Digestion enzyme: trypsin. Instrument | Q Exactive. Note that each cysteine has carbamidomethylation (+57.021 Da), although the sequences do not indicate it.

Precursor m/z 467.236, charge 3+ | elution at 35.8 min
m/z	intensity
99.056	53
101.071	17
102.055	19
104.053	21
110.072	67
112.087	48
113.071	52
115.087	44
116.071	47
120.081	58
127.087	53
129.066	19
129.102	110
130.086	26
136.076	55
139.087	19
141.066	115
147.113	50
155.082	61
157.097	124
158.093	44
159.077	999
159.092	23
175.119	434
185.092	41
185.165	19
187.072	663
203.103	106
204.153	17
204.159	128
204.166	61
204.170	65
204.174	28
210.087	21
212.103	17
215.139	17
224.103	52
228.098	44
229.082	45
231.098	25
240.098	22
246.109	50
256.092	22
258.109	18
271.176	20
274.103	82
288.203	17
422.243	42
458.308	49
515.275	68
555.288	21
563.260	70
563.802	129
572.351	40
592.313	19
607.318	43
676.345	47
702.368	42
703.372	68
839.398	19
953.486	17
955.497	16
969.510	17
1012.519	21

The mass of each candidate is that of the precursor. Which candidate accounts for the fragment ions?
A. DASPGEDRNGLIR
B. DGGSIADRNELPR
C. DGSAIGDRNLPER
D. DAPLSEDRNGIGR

Option A: DASPGEDRNGLIR. How many b and y ions match? 10 for A, 1 for B, 1 for C and 3 for D.

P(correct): 99%
Peak assignments: imm(E) = 102.055 | imm(R-NH3) = 112.087 | PG-CO internal = 127.087 | PG internal = 155.082 | SP-CO internal = 157.097 | y1-NH3+ = 158.093 | a2+ = 159.077 | y1+ = 175.119 | SP internal = 185.092 | b2+ = 187.072 | a3+ = 246.109 | b3-H2O+ = 256.092 | y2-NH3+ = 271.176 | b3+ = 274.103 | y2+ = 288.203 | y7++ = 422.243 | y4+ = 458.308 | y9++ = 515.275 | y10-NH3++ = 555.288 | y10++ = 563.802 | y5+ = 572.351 | y11++ = 607.318 | y8-NH3+ = 955.497 | y9-NH3+ = 1012.519